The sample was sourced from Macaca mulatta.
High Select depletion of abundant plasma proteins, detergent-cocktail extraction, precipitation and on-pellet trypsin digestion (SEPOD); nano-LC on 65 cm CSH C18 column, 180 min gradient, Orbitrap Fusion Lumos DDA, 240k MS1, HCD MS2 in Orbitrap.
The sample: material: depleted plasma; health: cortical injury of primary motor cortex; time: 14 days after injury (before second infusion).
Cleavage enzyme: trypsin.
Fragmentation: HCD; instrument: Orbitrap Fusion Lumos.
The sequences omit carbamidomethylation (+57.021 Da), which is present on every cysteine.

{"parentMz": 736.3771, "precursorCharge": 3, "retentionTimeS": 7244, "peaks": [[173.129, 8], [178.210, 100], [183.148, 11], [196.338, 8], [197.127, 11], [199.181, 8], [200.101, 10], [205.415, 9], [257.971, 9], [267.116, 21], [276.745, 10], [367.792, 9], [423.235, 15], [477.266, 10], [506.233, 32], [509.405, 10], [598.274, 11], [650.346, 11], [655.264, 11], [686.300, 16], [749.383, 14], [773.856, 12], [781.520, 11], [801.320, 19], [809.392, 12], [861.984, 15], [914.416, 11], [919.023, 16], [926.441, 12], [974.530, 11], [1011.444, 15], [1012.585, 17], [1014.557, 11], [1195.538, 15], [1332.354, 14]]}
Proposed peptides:
#1 LLQDKFPGIPSPLDAAVECH, probability 90%
PTMs: only the fixed ones | Chemical formula: C99H155N25O30S | Calculated monoisotopic mass: 2206.1092 Da | Matched intensity: 27% | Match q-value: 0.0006
Fragment annotation:
506.233,y9^2
801.320,y7
1012.585,b9
686.300,y6
1011.444,y9
1195.538,y11
914.416,y8
598.274,y11^2
199.181,a2